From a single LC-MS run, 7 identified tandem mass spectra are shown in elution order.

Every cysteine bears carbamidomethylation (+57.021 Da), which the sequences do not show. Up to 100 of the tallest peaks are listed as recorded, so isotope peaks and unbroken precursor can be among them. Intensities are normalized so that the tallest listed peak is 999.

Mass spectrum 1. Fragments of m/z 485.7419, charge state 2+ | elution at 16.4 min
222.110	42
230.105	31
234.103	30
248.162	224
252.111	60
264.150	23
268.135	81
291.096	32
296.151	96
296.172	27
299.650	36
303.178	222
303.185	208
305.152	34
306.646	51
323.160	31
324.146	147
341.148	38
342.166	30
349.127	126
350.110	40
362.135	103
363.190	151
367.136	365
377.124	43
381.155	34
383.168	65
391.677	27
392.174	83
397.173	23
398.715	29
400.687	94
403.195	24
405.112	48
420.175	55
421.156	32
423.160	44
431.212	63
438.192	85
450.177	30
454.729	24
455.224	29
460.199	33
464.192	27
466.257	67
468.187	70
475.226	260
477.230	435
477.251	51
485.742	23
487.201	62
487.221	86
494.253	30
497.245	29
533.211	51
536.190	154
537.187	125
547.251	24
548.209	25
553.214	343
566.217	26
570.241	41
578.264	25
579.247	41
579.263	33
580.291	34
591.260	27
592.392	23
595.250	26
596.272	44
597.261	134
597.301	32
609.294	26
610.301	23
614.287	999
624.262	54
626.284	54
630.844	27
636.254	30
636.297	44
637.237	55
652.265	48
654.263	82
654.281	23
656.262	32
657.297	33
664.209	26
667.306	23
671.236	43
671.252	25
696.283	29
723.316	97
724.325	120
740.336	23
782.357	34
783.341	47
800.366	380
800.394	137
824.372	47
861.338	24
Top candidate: GIWHNDTK (confidence 0.99)
Theoretical neutral mass: 969.4668 Da
Precursor neutral mass: 969.469 Da
Fragment matches: 248.162: y2; 363.190: y3; 367.136: int HND; 391.677: y6-H2O^2; 392.174: y6-NH3^2; 400.687: y6^2; 438.192: int WHN; 460.199: y4-NH3; 466.257: a4; 468.187: int HNDT; 477.230: y4; 485.742: precursor^2; 494.253: b4; 553.214: int WHND; 591.260: b5-NH3; 596.272: y5-H2O; 597.261: y5-NH3; 614.287: y5; 723.316: b6; 782.357: y6-H2O; 783.341: y6-NH3; 800.366: y6; 824.372: b7

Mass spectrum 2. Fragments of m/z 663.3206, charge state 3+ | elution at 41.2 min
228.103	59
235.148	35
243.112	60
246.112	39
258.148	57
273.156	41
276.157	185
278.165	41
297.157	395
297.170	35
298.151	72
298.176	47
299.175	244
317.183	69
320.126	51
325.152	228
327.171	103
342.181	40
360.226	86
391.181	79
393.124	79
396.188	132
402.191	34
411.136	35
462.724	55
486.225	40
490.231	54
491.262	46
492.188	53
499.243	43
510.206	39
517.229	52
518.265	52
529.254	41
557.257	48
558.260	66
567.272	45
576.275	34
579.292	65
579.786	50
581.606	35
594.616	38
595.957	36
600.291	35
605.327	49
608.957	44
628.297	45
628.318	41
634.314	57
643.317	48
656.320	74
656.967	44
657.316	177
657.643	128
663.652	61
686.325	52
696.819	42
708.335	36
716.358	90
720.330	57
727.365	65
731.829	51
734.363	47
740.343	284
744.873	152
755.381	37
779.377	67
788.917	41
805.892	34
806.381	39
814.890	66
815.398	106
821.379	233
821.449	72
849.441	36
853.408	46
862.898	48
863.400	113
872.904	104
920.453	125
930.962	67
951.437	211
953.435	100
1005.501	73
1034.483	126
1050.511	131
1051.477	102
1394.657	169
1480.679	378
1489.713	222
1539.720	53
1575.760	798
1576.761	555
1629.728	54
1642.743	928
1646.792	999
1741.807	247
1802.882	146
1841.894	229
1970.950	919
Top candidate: QGGVASGFQHVVTNDMNVK (confidence 0.99)
Theoretical neutral mass: 1986.9582 Da
Precursor neutral mass: 1986.940 Da
Fragment matches: 243.112: b3; 258.148: int VAS; 325.152: b4-NH3; 342.181: b4; 360.226: y3; 396.188: b5-NH3; 402.191: y7-H2O^2; 491.262: y4; 557.257: b7; 634.314: y11-NH3^2; 657.316: precursor-H2O^3; 686.325: b8-H2O; 716.358: y12^2; 720.330: y6; 740.343: b15-H2O^2; 744.873: y13^2; 779.377: y14-H2O^2; 806.381: b16-NH3^2; 814.890: b16^2; 815.398: y15-NH3^2; 821.379: y7; 862.898: b17-H2O^2; 863.400: b17-NH3^2; 920.453: y8; 951.437: b10-H2O; 1050.511: b11-H2O; 1051.477: b11-NH3; 1480.679: b15-NH3; 1575.760: y14; 1576.761: y14 13C; 1646.792: y15; 1802.882: y17; 1841.894: b18

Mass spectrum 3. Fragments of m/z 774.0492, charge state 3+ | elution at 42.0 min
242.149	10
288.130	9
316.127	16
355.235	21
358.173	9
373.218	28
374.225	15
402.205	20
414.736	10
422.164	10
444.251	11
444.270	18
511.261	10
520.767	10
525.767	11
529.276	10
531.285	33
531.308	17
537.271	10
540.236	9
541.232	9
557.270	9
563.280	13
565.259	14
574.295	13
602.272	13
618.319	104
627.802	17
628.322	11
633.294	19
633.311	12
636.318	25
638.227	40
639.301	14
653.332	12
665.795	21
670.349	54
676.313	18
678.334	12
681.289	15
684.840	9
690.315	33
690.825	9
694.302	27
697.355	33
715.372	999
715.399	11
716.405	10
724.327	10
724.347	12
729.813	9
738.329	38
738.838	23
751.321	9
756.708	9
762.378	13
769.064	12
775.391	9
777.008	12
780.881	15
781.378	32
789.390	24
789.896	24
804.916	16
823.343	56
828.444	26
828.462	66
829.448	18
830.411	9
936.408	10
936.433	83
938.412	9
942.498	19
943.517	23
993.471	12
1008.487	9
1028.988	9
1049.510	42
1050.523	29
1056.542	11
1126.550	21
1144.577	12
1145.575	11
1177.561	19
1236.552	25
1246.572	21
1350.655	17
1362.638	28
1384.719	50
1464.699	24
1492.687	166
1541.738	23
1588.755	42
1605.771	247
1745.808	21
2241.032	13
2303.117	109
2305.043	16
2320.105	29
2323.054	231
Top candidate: GKSEYEEILQSNNLPSSATPR (confidence 0.99)
Theoretical neutral mass: 2319.1343 Da
Precursor neutral mass: 2319.126 Da
Fragment matches: 242.149: int LQ; 355.235: int ILQ; 373.218: y3; 374.225: y3 13C; 414.736: y8^2; 444.251: y4; 531.285: y5; 563.280: y11-H2O^2; 565.259: b5; 618.319: y6; 627.802: y12-NH3^2; 636.318: y12^2; 694.302: b6; 697.355: y7-H2O; 715.372: y7; 738.329: b13-NH3^2; 804.916: y15-H2O^2; 823.343: b7; 828.462: y8; 936.433: b8; 942.498: y9; 1049.510: b9; 1050.523: b9 13C; 1056.542: y10; 1126.550: y11-NH3; 1177.561: b10; 1384.719: y13; 1464.699: a13; 1492.687: b13; 1588.755: b14-NH3; 1605.771: b14

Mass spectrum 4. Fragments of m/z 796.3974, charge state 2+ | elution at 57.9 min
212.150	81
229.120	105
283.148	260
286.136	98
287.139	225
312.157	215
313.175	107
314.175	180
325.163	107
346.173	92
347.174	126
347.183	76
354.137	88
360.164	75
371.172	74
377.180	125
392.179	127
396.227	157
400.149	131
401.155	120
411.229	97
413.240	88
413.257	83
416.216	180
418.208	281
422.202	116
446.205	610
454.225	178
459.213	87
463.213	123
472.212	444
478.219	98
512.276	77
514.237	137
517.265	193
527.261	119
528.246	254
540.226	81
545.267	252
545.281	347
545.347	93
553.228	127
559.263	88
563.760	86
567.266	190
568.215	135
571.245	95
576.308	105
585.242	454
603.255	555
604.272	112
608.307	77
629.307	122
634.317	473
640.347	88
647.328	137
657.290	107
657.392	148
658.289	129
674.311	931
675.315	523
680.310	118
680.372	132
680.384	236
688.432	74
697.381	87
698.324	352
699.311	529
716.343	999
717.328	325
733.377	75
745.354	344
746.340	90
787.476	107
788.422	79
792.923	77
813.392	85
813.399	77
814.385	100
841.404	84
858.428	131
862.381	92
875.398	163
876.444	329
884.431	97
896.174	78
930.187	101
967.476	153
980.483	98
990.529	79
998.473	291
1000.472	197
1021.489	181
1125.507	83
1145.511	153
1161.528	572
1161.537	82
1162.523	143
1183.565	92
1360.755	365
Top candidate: TGQQGMLPANYVEAI (confidence 0.99)
Theoretical neutral mass: 1590.7712 Da
Precursor neutral mass: 1590.780 Da
Fragment matches: 287.139: b3; 314.175: y3-H2O; 377.180: int NYV; 392.179: int YVE; 396.227: int LPAN; 413.240: y4-H2O; 446.205: int PANY; 472.212: b5; 576.308: y5-H2O; 585.242: b6-H2O; 603.255: b6; 674.311: int PANYVE; 675.315: int PANYVE 13C; 698.324: b7-H2O; 699.311: b7-NH3; 716.343: b7; 813.392: b8; 858.428: y8-H2O; 876.444: y8; 884.431: b9; 998.473: b10; 1161.537: b11

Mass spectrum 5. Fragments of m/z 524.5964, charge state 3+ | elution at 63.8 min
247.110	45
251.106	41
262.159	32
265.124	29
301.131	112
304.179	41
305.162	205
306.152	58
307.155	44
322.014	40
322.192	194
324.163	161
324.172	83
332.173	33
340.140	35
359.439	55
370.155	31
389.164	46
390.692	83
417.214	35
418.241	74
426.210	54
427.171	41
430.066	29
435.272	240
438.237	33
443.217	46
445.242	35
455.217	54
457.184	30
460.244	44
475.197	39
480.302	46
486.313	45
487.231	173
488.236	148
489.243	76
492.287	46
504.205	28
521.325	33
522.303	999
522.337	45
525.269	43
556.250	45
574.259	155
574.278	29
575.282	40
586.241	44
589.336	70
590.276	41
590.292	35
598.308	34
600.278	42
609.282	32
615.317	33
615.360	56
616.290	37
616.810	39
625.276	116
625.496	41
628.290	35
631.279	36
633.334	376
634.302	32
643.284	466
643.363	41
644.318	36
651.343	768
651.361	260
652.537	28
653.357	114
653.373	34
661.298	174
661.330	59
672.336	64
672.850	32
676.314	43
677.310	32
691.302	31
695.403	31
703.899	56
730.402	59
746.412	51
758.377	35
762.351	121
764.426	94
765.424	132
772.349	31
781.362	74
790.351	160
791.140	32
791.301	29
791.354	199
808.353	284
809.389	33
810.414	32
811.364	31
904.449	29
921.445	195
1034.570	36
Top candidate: SVHYSSFLESLFR (confidence 0.99)
Theoretical neutral mass: 1570.7780 Da
Precursor neutral mass: 1570.767 Da
Fragment matches: 301.131: int HY; 305.162: y2-NH3; 306.152: b3-H2O; 322.192: y2; 324.163: b3; 418.241: y3-NH3; 435.272: y3; 487.231: b4; 522.303: y4; 556.250: b5-H2O; 574.259: b5; 616.810: b11-H2O^2; 633.334: y5-H2O; 643.284: b6-H2O; 651.343: y5; 661.298: b6; 746.412: y6-H2O; 764.426: y6; 790.351: b7-H2O; 808.353: b7; 921.445: b8

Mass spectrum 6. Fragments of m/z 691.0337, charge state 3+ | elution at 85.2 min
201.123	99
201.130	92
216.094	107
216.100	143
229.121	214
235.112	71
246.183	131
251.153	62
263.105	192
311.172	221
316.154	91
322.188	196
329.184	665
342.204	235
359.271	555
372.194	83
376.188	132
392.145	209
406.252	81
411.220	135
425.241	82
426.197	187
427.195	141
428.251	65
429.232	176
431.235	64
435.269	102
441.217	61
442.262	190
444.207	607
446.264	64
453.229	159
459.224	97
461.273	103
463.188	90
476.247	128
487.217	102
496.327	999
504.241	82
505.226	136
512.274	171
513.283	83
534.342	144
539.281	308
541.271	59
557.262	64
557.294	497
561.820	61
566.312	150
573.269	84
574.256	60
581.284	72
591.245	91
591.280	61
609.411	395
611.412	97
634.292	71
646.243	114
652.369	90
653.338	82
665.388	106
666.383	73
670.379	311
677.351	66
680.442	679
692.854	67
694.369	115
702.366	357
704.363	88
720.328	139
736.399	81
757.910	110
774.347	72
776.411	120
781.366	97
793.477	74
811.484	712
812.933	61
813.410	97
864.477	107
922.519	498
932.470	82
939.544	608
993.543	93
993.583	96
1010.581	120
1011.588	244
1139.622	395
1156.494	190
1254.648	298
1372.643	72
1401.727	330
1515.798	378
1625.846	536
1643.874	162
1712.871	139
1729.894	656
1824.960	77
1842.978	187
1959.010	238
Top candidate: LDSLLAGEVRDTLNQLEGK (confidence 0.90)
Theoretical neutral mass: 2070.0957 Da
Precursor neutral mass: 2070.079 Da
Fragment matches: 201.123: a2; 229.121: b2; 316.154: b3; 411.220: b4-H2O; 428.251: y4-H2O; 429.232: b4; 446.264: y4; 557.294: y5-NH3; 652.369: b7-H2O; 670.379: b7; 692.854: y12-NH3^2; 812.933: y15-H2O^2; 1401.727: y12; 1625.846: b15; 1824.960: y17-H2O; 1842.978: y17

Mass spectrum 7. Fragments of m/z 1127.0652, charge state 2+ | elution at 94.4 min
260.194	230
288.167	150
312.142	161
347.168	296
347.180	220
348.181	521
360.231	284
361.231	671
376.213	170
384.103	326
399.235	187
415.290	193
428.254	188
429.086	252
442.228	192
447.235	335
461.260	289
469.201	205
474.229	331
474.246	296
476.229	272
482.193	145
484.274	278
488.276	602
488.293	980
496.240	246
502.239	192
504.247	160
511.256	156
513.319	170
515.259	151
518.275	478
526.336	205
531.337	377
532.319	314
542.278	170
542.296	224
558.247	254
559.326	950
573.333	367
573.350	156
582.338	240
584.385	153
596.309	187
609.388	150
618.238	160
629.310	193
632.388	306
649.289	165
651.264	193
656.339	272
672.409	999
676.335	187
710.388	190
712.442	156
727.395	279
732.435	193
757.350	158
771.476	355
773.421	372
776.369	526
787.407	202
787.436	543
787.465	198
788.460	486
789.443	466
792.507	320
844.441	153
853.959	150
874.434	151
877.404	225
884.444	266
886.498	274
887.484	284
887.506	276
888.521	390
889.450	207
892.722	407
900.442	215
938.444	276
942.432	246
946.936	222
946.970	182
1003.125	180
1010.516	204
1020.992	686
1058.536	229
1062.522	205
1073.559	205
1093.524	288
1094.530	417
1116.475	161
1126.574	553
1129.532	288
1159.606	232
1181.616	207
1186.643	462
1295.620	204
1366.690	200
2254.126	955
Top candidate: KVFGILDNDASGFIEEEELK (confidence 0.90)
Theoretical neutral mass: 2252.1212 Da
Precursor neutral mass: 2252.116 Da
Fragment matches: 260.194: y2; 518.275: y4; 629.310: y5-H2O; 776.369: y6; 887.506: b8; 889.450: y7; 1073.559: b10; 1093.524: y9

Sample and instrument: Enzyme: trypsin. MS instrument: timsTOF Pro.